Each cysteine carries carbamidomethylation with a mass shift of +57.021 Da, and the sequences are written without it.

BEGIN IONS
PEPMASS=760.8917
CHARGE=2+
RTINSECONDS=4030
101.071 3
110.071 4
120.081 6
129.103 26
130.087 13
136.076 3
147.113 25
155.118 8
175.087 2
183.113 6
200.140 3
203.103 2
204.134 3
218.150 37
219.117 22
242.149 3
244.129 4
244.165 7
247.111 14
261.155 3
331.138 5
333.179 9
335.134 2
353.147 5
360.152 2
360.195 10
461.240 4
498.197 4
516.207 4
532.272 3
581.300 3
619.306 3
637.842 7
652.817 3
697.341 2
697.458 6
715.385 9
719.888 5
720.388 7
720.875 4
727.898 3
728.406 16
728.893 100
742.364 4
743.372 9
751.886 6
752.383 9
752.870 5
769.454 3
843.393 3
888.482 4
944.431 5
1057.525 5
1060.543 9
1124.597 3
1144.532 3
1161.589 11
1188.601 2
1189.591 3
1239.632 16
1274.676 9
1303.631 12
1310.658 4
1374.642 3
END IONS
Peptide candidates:
* M[Oxidation]VLTGDRISAQDAK: high
Mods: oxidation on M1 | Molecular formula: C62H109N19O23S | Precursor error: +1.6 ppm | Protein's organism: Homo sapiens
Fragment annotation: 728.893 [precursor-CH4SO++]; 218.150 [y2]; 129.103 [y1-H2O]; 147.113 [y1]; 219.117 [a2]; 1239.632 [b12-CH4SO]; 247.111 [b2]; 130.087 [y1-NH3]; 1303.631 [b12]; 1161.589 [y11]; 360.195 [b3]; 752.383 [precursor-NH3++]; 1274.676 [y12]; 1060.543 [b10]; 333.179 [y3]; 637.842 [y12++]; 183.113 [b2-CH4SO]; 751.886 [precursor-H2O++]; 888.482 [y8]; 461.240 [b4]; 200.140 [y2-H2O]; 619.306 [y6]; 1374.642 [b13]; 581.300 [y11++]; 101.071 [imm. Q]; 532.272 [y5]; 1188.601 [b11]

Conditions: Source organism: Homo sapiens. Experimental condition: method: Q Exactive, LC-MS/MS. Fragmentation | HCD.